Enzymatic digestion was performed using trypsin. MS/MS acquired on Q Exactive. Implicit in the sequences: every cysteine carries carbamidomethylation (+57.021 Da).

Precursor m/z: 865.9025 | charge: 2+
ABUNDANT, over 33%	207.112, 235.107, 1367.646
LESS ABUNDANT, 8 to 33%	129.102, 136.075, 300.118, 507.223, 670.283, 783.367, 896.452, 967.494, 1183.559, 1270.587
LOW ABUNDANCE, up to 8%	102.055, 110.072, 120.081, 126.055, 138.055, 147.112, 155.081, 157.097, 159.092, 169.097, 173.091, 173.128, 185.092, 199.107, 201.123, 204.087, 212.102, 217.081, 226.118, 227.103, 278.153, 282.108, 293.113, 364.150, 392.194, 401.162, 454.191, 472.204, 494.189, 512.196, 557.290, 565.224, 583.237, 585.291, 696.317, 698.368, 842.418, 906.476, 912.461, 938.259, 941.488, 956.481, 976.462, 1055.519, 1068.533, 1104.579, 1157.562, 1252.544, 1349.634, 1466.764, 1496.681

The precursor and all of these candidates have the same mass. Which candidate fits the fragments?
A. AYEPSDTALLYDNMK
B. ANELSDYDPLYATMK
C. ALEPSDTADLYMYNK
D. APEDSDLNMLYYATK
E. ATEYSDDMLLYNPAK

Candidate A: AYEPSDTALLYDNMK.

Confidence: 0.99
Peak annotations: 102.055 imm. E | 129.102 y(1)-H2O+ | 136.075 imm. Y | 147.112 y(1)+ | 155.081 int TA-H2O | 157.097 int PS-CO | 173.091 int TA | 185.092 int PS | 199.107 int EP-CO | 207.112 a(2)+ | 217.081 int DT | 227.103 int EP | 235.107 b(2)+ | 278.153 y(2)+ | 282.108 int PSD-H2O | 293.113 int YE | 300.118 int PSD | 364.150 b(3)+ | 392.194 y(3)+ | 401.162 int PSDT | 472.204 int PSDTA | 507.223 y(4)+ | 670.283 y(5)+ | 783.367 y(6)+ | 896.452 y(7)+ | 967.494 y(8)+ | 1068.533 y(9)+ | 1183.559 y(10)+ | 1270.587 y(11)+ | 1349.634 y(12)-H2O+ | 1367.646 y(12)+ | 1496.681 y(13)+